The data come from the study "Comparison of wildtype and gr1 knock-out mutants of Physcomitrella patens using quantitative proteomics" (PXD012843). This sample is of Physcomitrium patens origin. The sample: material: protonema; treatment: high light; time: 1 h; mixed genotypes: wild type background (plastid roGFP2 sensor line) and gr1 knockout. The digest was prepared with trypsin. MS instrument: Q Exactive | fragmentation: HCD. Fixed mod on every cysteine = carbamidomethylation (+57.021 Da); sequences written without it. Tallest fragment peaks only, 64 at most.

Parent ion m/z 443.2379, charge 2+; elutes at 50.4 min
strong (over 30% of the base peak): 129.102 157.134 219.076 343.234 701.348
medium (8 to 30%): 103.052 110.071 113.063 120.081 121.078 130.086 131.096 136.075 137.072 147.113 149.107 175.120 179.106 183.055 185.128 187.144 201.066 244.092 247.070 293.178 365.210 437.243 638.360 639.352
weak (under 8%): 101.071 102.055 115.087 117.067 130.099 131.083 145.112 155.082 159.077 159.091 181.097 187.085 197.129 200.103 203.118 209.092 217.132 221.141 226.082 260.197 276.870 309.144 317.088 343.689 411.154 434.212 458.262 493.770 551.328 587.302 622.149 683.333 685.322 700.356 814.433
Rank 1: ALNEDPVK
Confidence: secure, 99%
Mods: none
Calculated mass: 884.4603 Da
Mass error: +1.0 ppm
Protein match: Uncharacterized protein (PHYPA_026167, A0A2K1IRZ5)
Marked peaks:
- 147.113: y1
- 343.234: y3
- 458.262: y4
- 587.302: y5
- 701.348: y6
- 814.433: y7
- 185.128: b2
- 129.102: y1-H2O
- 130.086: y1-NH3
- 683.333: y6-H2O
- 157.134: a2
- 102.055: imm(E)